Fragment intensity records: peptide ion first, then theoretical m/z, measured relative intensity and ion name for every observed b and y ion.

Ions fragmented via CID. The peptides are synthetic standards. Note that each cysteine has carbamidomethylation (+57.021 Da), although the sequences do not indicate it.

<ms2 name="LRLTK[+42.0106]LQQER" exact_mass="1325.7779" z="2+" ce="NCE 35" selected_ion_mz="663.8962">
<masses>270.192 304.162 327.719 383.277 384.261 422.238 432.220 448.290 472.762 484.324 512.319 529.304 560.279 576.840 607.354 654.430 673.363 767.514 843.468 895.572 944.516 1023.631 1057.600 1152.674</masses>
<heights>0.09 0.05 0.03 0.03 0.03 0.02 0.08 0.05 0.01 0.04 0.02 0.03 0.15 0.04 0.06 1.00 0.15 0.23 0.16 0.21 0.22 0.11 0.45 0.39</heights>
<annotation>"b2" "y2" "b5^2" "b3" "b6^2" "y6^2" "y3" "b7^2" "y7^2" "b4" "b8^2" "y8^2" "y4" "b9^2" "y9^2" "b5" "y5" "b6" "y6" "b7" "y7" "b8" "y8" "b9"</annotation>
</ms2>

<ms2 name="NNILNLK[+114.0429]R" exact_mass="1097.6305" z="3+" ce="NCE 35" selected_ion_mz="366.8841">
<masses>175.119 209.132 229.093 265.674 322.696 342.177 379.238 417.257 435.780 455.261 462.767 492.801 530.341 569.304 644.384 757.468</masses>
<heights>0.15 0.06 0.44 0.18 0.61 0.68 0.96 0.22 1.00 0.11 0.05 0.69 0.13 0.09 0.08 0.02</heights>
<annotation>"y1" "y2^2" "b2" "y3^2" "y4^2" "b3" "y5^2" "y2" "y6^2" "b4" "b7^2" "y7^2" "y3" "b5" "y4" "y5"</annotation>
</ms2>

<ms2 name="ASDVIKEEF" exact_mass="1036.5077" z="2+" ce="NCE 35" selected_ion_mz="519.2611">
<masses>159.076 166.086 274.103 295.129 333.179 372.200 373.172 382.713 424.171 436.722 440.227 483.743 486.256 552.266 614.351 665.350 743.393 764.419 872.436 879.446 966.478</masses>
<heights>0.07 0.33 0.24 0.04 0.01 0.07 0.40 0.01 0.05 0.33 0.29 0.11 0.39 0.53 0.05 1.00 0.12 0.19 0.71 0.29 0.02</heights>
<annotation>"b2" "y1" "b3" "y2" "y5^2" "b7^2" "b4" "y6^2" "y3" "b8^2" "y7^2" "y8^2" "b5" "y4" "b6" "y5" "b7" "y6" "b8" "y7" "y8"</annotation>
</ms2>

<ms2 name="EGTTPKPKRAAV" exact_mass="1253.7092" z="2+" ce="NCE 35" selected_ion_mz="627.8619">
<masses>260.160 288.119 307.661 385.256 416.262 433.782 484.306 498.285 533.804 534.830 544.357 563.341 569.322 614.314 641.409 769.504 839.462 866.557 967.605</masses>
<heights>0.01 0.02 0.01 0.04 0.08 0.33 0.16 0.11 0.05 0.10 0.03 1.00 0.60 0.03 0.81 0.09 0.02 0.96 0.03</heights>
<annotation>"y3" "b3" "b6^2" "y7^2" "y4" "y8^2" "y9^2" "b9^2" "b10^2" "y10^2" "y5" "y11^2" "b11^2" "b6" "y6" "y7" "b8" "y8" "y9"</annotation>
</ms2>

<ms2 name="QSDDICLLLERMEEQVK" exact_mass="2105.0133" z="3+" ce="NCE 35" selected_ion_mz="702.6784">
<masses>374.240 446.152 460.237 503.282 524.758 559.236 581.300 632.325 637.842 672.335 694.384 719.266 737.855 763.365 774.400 802.376 830.942 832.351 866.898 888.455 919.467 930.927 945.969 980.461 989.485 1048.509 1161.593</masses>
<heights>0.04 0.01 0.07 0.06 0.11 0.04 0.33 0.05 0.19 0.07 0.25 0.02 0.01 0.06 1.00 0.05 0.50 0.09 0.04 0.08 0.03 0.03 0.33 0.10 0.09 0.02 0.02</heights>
<annotation>"y3" "b4" "y7^2" "y4" "y8^2" "b5" "y9^2" "y5" "y10^2" "b11^2" "y11^2" "b6" "b12^2" "y6" "y12^2" "b13^2" "y13^2" "b7" "b14^2" "y14^2" "y7" "b15^2" "y15^2" "b16^2" "y16^2" "y8" "y9"</annotation>
</ms2>

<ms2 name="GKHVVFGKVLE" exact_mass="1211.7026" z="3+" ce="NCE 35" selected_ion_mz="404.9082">
<masses>148.060 186.124 211.629 261.145 323.183 334.698 346.703 360.213 363.208 396.237 422.251 427.256 445.771 476.790 488.308 514.300 521.319 533.332 545.329 668.388 692.398 791.466</masses>
<heights>0.13 0.03 0.05 0.75 0.09 0.26 0.43 0.02 0.02 0.10 0.51 0.06 0.01 0.11 0.03 0.05 0.20 0.56 0.56 0.02 1.00 0.02</heights>
<annotation>"y1" "b2" "b4^2" "y2" "b3" "b6^2" "y6^2" "y3" "b7^2" "y7^2" "b4" "b8^2" "y8^2" "b9^2" "y4" "y9^2" "b5" "b10^2" "y5" "b6" "y6" "y7"</annotation>
</ms2>

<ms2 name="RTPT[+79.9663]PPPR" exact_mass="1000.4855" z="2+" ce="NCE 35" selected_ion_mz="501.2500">
<masses>175.119 258.156 272.172 369.224 423.199 466.277 536.223 744.344 827.381</masses>
<heights>0.02 0.04 0.01 0.01 0.02 1.00 0.08 0.03 0.02</heights>
<annotation>"y1" "b2" "y2" "y3" "y7^2" "y4" "b4" "y6" "b7"</annotation>
</ms2>

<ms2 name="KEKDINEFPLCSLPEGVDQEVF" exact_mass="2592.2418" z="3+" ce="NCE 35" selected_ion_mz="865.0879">
<masses>265.155 429.222 502.756 551.282 607.824 614.351 637.283 687.840 728.394 731.356 736.351 787.898 793.373 836.424 857.436 900.945 929.456 978.990 1004.505 1019.468 1036.504 1100.533 1101.557 1132.552 1165.054 1168.559 1214.642 1219.584 1379.615 1589.752 1736.820</masses>
<heights>0.02 0.04 0.18 0.02 0.05 0.03 0.01 0.16 0.03 0.08 0.03 0.59 0.01 0.02 0.03 0.08 0.04 0.21 0.07 0.31 0.13 0.15 0.07 0.03 1.00 0.02 0.67 0.05 0.03 0.08 0.01</heights>
<annotation>"y2" "b7^2" "b8^2" "b9^2" "b10^2" "b5" "y5" "b11^2" "b6" "b12^2" "y6" "b13^2" "y7" "b14^2" "b7" "b15^2" "b16^2" "b17^2" "b8" "y9" "b18^2" "b19^2" "b9" "y10" "b20^2" "y20^2" "b10" "y11" "y12" "y14" "y15"</annotation>
</ms2>